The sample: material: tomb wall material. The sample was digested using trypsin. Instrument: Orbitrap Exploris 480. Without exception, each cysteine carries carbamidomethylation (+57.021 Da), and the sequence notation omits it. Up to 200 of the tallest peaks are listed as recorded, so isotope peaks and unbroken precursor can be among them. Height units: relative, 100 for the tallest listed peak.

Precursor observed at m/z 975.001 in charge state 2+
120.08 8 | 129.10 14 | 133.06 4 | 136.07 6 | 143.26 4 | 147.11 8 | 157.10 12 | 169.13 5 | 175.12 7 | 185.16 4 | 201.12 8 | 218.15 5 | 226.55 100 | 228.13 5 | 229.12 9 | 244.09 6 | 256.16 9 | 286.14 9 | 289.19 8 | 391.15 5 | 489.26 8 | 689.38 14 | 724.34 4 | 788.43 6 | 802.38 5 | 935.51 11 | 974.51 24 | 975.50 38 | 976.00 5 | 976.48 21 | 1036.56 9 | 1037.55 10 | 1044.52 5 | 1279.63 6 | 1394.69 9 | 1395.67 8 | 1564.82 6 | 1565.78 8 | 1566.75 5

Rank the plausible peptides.
GVVEGLDNETFVSLAEAAK
ID confidence: confident, 99%
Runners-up: n/a

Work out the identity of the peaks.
[(129.10, "a2"), (689.38, "y7"), (157.10, "b2"), (935.51, "y9"), (1037.55, "y10 13C"), (1394.69, "y13"), (1036.56, "y10"), (256.16, "b3"), (286.14, "internal-VEG"), (147.11, "y1"), (489.26, "y5"), (120.08, "imm F"), (289.19, "y3"), (201.12, "y2-17"), (1279.63, "y12"), (788.43, "y8"), (218.15, "y2")]